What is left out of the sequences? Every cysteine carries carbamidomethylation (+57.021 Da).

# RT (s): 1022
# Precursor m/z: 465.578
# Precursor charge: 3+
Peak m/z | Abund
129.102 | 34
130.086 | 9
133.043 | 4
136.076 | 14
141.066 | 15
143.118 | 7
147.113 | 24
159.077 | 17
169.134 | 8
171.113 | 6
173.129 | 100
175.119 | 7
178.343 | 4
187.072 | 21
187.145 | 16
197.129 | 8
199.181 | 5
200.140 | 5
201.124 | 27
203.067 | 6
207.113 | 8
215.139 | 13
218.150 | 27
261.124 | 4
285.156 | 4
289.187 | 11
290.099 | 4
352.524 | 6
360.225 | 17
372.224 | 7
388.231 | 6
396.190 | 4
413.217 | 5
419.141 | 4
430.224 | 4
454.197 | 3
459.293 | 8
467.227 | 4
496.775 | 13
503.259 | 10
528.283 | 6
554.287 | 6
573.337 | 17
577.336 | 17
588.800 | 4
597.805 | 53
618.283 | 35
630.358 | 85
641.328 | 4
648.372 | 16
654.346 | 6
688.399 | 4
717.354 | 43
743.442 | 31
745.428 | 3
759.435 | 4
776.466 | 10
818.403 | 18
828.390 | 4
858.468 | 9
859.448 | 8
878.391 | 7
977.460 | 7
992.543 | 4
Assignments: y1 +K at 147.11, y2 +A at 218.15, y5 +PYV at 577.34, y6 +A at 648.37, y7 +K at 776.47, y9 +SE at 992.54, y9^2 at 496.78, y10^2 +D at 554.29, y11^2 +S at 597.81, y12^2 +L at 654.35, b2 +SL at 201.12, y1-H2O at 129.10, y1-NH3 at 130.09, y2-H2O at 200.14, y7-NH3 at 759.44, y11-H2O^2 at 588.80, a2 at 173.13, int SDS at 290.10, int SDSE at 419.14, imm Y at 136.08
Peptide: SLSDSEKAPYVAK
Confidence: 99%
Could also be: none close
Modified residues: none | Molecular formula: C61H99N15O22 | Explained intensity: 42% | Bonds covered: 9 of 12
Probably mixed in: ADLGNVAAAK [z=2] - b2 at 187.07, y3 at 289.19, y4 at 360.23, y5 at 459.29, y6 at 573.34, y7 at 630.36, b7 at 641.33, y8 at 743.44, y9 at 858.47

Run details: The biological source of the sample is Arabidopsis thaliana. Total protein from 11-day-old whole seedlings, chloroform-methanol precipitation, urea lysis, DTT/iodoacetamide, overnight tryptic digestion, C18 desalting; label-free LC-MS/MS on an Orbitrap Fusion Lumos. Sample conditions: material: whole seedlings; time: 11 days old. Enzyme used for proteolysis: trypsin. Which instrument and fragmentation? Orbitrap Fusion Lumos and HCD.